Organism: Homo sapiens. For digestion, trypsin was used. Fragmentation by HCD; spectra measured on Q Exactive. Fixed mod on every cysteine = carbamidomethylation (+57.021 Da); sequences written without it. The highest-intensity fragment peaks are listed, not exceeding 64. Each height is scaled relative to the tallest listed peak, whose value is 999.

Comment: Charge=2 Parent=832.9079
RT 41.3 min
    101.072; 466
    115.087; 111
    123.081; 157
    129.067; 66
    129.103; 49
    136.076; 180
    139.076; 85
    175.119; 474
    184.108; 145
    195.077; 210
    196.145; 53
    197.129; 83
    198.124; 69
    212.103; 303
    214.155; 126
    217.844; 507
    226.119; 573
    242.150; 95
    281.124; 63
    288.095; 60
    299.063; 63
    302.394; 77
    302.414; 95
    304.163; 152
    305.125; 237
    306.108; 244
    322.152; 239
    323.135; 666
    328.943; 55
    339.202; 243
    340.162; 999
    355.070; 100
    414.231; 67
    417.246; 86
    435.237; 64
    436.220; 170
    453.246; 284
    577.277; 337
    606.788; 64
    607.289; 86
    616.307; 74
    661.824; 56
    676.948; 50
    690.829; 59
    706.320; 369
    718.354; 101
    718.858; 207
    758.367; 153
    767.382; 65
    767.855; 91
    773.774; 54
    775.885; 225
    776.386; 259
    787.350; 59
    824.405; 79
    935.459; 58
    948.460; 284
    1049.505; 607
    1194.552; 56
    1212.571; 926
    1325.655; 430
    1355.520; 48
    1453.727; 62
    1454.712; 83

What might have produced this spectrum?
NPQLYTK[+114.0429]ECLER
ID confidence: 99%
Runners-up: nothing close

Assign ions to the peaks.
ion	m/z
imm. Q	101.072
imm. Y	136.076
y1	175.119
a2	184.108
b2-17	195.077
int PQ-28	198.124
b2	212.103
int QL-28	214.155
int PQ	226.119
int QL	242.150
y2	304.163
b3-18	322.152
b3-17	323.135
int PQL	339.202
b3	340.162
y3	417.246
b4-18	435.237
b4-17	436.220
b4	453.246
y4	577.277
y8(2+)	606.788
y8(2+) 13C	607.289
b5	616.307
y5	706.320
y10-18(2+)	718.354
y11(2+)	775.885
y11(2+) 13C	776.386
y6	948.460
y7	1049.505
y8-18	1194.552
y8	1212.571
y9	1325.655

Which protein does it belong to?
Mediator of RNA polymerase II transcription subunit 10 (MED10, Q9BTT4), residues 76 to 87.